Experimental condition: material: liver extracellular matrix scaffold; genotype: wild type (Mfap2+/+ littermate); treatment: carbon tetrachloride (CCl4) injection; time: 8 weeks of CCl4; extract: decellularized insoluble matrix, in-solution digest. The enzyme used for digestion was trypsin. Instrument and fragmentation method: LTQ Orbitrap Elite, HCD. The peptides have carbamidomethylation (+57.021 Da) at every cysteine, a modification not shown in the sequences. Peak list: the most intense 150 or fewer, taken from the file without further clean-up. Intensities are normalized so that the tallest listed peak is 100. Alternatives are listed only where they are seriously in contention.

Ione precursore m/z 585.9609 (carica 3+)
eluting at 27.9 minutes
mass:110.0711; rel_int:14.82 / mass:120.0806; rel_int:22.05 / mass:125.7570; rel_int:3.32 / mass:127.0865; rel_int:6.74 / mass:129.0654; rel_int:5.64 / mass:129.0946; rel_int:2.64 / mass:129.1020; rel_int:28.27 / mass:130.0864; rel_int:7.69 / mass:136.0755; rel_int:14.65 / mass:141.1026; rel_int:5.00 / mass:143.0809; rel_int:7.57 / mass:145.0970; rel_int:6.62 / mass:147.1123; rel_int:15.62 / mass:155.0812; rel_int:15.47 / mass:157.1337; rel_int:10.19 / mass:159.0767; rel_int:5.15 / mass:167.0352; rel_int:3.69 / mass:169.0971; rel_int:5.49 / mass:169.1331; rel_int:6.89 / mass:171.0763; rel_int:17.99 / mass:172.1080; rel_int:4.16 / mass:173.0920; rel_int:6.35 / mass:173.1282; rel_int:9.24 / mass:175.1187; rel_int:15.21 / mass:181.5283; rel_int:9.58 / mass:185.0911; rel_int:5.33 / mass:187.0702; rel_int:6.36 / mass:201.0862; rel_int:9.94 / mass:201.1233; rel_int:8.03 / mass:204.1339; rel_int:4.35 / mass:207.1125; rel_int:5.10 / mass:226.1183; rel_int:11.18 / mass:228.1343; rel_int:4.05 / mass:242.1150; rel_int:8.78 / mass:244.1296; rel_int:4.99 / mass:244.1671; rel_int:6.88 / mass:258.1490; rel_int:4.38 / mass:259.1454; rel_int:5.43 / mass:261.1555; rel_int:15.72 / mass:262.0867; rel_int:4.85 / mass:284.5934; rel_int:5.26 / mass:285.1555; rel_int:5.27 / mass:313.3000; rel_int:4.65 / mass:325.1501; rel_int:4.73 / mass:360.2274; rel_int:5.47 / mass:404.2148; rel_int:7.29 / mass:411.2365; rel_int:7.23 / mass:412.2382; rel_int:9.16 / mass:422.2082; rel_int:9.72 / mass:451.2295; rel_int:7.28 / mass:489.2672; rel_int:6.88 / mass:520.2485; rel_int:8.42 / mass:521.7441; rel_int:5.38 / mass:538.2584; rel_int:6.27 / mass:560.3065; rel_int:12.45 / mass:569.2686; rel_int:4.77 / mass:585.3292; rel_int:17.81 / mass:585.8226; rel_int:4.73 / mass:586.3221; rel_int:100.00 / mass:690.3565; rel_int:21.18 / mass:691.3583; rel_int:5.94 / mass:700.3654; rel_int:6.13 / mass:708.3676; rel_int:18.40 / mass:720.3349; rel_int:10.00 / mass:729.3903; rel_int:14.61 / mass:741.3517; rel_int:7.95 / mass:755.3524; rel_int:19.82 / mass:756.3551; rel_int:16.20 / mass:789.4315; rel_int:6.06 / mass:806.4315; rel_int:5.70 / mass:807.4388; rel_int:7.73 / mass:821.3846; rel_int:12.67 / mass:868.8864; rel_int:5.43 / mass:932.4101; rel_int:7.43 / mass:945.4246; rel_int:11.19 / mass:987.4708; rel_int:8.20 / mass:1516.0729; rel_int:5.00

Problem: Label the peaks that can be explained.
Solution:
y1+ +K 147.1123
y2+ +N 261.1555
y3+ +V 360.2274
y4+ +E 489.2672
y5+ +A 560.3065
y6+ +C 720.3349
y7+ +T 821.3846
b2+ +EA 201.0862
b4+ +LH 451.2295
b4++ 226.1183
b5+ +S 538.2584
b7+ +IG 708.3676
b8+ +V 807.4388
b8++ 404.2148
y1-H2O+ 129.1020
y1-NH3+ 130.0864
y2-NH3+ 244.1296
y8-NH3+ 932.4101
b5-H2O+ 520.2485
b7-H2O+ 690.3565
b8-H2O+ 789.4315
a2+ 173.0920
int. GVQ 285.1555
Imm-H 110.0711
b7-H2O+ M+1 691.3583

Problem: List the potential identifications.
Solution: EALHSIGVQTCAEVNK
Probability correct: 99%

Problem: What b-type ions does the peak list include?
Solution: b2, b4, b5, b7 and b8.

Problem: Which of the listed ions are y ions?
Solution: y1, y2, y3, y4, y5, y6 and y7.

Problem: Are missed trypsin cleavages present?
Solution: Zero.